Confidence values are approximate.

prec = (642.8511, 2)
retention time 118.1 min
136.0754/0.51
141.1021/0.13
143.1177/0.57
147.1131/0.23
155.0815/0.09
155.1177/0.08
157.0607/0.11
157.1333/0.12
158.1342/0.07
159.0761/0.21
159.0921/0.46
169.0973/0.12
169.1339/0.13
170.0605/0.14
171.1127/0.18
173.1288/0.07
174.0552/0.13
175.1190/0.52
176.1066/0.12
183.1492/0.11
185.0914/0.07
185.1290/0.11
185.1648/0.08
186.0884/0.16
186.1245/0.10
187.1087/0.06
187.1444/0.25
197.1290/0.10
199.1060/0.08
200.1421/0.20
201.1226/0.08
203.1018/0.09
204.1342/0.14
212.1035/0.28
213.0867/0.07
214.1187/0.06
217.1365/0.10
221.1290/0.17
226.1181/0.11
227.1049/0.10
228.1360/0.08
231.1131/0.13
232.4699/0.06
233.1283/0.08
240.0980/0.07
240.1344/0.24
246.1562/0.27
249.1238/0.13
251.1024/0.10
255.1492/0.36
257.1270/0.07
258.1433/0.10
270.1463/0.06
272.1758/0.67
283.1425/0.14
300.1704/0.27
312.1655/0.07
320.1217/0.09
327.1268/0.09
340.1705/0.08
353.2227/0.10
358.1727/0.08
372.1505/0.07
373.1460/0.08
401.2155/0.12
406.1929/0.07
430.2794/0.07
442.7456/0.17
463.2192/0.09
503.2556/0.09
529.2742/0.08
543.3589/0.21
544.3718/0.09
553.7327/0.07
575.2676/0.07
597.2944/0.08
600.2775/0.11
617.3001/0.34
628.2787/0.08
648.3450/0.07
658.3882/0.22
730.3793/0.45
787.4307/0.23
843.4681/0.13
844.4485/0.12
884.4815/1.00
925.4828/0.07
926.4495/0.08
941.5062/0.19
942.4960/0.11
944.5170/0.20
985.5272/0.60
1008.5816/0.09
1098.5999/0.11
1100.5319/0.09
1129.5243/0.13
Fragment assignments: 175.1190 [y1 +R] | 430.2794 [y4 +AAL] | 543.3589 [y5 +L] | 658.3882 [y6 +D] | 787.4307 [y7 +E] | 884.4815 [y8 +P] | 442.7456 [y8++] | 985.5272 [y9 +T] | 1098.5999 [y10 +L] | 300.1704 [b2 +WL] | 401.2155 [b3 +T] | 926.4495 [b8] | 272.1758 [a2] | 159.0921 [immonium W]
Peptide call: WLTPEDLAALR
ID confidence: 99%
Other candidates: none found
Chemical formula: C59H93N15O17
Calculated mass: 1283.6874 Da
Share of listed intensity explained: 30%
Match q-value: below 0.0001
Protein: Pseudouridine synthase (rsuA, Q1LJQ9)
Location: 224-234
Measured neutral mass: 1283.688 Da
Order not fixed by the main ion series: A9-L10

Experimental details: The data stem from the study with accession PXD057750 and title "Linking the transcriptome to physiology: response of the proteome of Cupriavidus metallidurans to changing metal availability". Species of origin: Cupriavidus metallidurans CH34. Conditions of this sample: medium: Tris-buffered mineral salt medium with sodium gluconate. For digestion, trypsin was used. Spectra were acquired by HCD fragmentation; the instrument was Orbitrap Exploris 480.